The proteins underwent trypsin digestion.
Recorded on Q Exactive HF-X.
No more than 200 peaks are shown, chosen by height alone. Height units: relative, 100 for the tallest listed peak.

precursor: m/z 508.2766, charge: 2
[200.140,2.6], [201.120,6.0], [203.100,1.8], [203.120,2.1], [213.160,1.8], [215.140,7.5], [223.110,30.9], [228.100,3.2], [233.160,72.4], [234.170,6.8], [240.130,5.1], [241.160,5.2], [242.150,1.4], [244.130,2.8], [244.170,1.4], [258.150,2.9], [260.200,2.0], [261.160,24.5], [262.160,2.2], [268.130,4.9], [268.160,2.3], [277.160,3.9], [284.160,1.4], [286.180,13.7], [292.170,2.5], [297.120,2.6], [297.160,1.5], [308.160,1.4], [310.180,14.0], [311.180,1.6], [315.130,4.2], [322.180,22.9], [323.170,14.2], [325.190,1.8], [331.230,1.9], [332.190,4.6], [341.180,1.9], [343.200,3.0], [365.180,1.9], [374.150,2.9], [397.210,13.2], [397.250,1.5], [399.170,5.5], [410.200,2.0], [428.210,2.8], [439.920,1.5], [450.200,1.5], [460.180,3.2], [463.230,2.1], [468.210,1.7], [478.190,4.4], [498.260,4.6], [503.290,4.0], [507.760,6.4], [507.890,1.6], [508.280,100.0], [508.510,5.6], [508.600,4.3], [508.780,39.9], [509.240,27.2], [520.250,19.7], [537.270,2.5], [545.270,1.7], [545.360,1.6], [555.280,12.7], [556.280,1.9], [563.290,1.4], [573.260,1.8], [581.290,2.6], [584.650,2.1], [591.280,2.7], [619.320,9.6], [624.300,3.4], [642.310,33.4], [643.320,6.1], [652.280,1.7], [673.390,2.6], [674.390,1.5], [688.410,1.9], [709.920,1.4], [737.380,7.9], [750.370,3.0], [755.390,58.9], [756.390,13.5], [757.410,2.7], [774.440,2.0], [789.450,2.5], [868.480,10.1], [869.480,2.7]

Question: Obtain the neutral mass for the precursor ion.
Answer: The value is 1014.539 Da, the product of (m/z − 1.00728) and 2.

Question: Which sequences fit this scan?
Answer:
1. FLLSGTSYK 0.99

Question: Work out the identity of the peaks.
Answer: 508.280 (precursor(2+)), 755.390 (y7), 508.780 (precursor(2+) iso1), 642.310 (y6), 261.160 (b2), 310.180 (y2), 756.390 (y7 iso1), 397.210 (y3), 555.280 (y5), 868.480 (y8), 737.380 (y7-H2O), 498.260 (y4), 624.300 (y6-H2O), 869.480 (y8 iso1), 537.270 (y5-H2O), 556.280 (y5 iso1), 311.180 (y2 iso1)

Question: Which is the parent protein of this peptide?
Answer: Trifunctional enzyme subunit beta, mitochondrial (Hadhb, Q60587), residues 65 to 73.